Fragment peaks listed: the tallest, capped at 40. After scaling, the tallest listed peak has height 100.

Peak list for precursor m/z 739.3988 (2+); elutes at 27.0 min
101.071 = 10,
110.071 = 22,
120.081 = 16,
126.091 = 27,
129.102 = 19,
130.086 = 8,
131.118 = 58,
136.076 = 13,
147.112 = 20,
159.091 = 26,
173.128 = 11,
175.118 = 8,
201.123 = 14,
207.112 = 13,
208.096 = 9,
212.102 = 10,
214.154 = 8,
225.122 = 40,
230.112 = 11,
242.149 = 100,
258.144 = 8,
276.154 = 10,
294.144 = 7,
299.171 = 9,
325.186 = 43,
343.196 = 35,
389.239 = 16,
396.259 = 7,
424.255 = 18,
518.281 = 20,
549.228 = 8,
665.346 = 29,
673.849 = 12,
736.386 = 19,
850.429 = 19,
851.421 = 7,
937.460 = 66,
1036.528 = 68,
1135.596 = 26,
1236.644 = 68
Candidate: IQTVVSNAFELEK
Confidence: very strong, 99%
PTMs: none | Precursor mass error: +0.4 ppm | Cleavages seen: 11 of 12 | Source protein: Alanine dehydrogenase (SCO1773, Q9S227) | Position in protein: 215-227 | Protein's organism: Streptomyces coelicolor | Neutral mass: 1476.783 Da
Fragment assignments:
y1 147.112
y2 276.154
y3 389.239
y4 518.281
y5 665.346
y6 736.386
y7 850.429
y8 937.460
y9 1036.528
y10 1135.596
y11 1236.644
b2 242.149
b3 343.196
y1-H2O 129.102
y1-NH3 130.086
y2-H2O 258.144
y12-H2O²⁺ 673.849
b2-NH3 225.122
b3-H2O 325.186
b4-H2O 424.255
a2 214.154
int. TV-CO 173.128
int. TV 201.123
int. QT-H2O 212.102
int. QT 230.112
Q immonium 101.071
F immonium 120.081

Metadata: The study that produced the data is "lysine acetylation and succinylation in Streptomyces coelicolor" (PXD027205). The sample originates from Streptomyces coelicolor. Sample conditions: strain: M145; material: mycelium cells; medium: TSB with 50 mM glucose; time: log phase, 2 days. Digestion enzyme: trypsin. Recorded with HCD fragmentation (instrument: Q Exactive HF-X).